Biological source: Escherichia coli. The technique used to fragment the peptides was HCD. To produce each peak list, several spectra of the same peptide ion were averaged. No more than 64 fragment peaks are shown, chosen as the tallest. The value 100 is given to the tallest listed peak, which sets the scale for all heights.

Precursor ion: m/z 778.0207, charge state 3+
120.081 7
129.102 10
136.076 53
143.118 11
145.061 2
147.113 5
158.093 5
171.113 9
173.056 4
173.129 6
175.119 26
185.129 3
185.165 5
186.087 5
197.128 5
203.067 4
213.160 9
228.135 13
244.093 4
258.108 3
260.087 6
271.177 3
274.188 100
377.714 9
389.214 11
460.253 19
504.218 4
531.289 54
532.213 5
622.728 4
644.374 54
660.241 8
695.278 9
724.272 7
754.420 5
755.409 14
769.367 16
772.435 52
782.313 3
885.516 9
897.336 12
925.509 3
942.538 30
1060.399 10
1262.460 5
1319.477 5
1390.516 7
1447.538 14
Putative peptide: GSYSHYSDYSDGAGLQLAADVR 99%
Elemental formula: C100H146N28O37
Cleavages seen: 17 of 21
Matched peaks: 175.119 is y1 | 274.188 is y2 | 389.214 is y3 | 460.253 is y4 | 531.289 is y5 | 644.374 is y6 | 772.435 is y7 | 885.516 is y8 | 942.538 is y9 | 145.061 is b2 | 532.213 is b5 | 695.278 is b6 | 782.313 is b7 | 897.336 is b8 | 1060.399 is b9 | 1262.460 is b11 | 1319.477 is b12 | 660.241 is b12^2+ | 1390.516 is b13 | 1447.538 is b14 | 724.272 is b14^2+ | 158.093 is y1-NH3 | 754.420 is y7-H2O | 755.409 is y7-NH3 | 377.714 is y7-H2O^2+ | 925.509 is y9-NH3 | 622.728 is b11-H2O^2+ | 504.218 is a5 | 143.118 is internal GL-CO | 171.113 is internal GL | 173.056 is internal DG | 185.129 is internal LA | 186.087 is internal GAG | 203.067 is internal SD | 244.093 is internal DGA | 258.108 is internal AAD | 260.087 is internal SDG | 136.076 is imm(Y)